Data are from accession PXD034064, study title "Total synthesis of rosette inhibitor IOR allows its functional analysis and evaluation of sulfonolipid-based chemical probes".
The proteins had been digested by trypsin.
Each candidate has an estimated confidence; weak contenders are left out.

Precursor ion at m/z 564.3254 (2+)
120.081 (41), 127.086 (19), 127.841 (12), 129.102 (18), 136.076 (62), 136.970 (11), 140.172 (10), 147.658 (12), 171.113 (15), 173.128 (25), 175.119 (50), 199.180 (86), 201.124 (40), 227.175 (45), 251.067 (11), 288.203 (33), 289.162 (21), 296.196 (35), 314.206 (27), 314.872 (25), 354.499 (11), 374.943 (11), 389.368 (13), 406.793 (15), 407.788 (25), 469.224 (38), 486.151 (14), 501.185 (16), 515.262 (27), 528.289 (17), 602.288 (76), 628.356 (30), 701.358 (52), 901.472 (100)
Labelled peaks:
  175.119 y_1 +R
  289.162 y_2 +N
  515.262 y_4 +PE
  602.288 y_5 +S
  701.358 y_6 +V
  901.472 y_8 +SL
  227.175 b_2 +LL
  314.206 b_3 +S
  296.196 b_3-H2O
  199.180 a_2
  173.128 int. LS-CO
  201.124 int. LS
Call: LLSLVSPENR (prob. 99%)
Molecular formula: C49H86N14O16 | Theoretical neutral mass: 1126.6346 Da | Species: Salpingoeca rosetta | Observed mass: 1126.636 Da | Order not shown by the fragments: P7-E8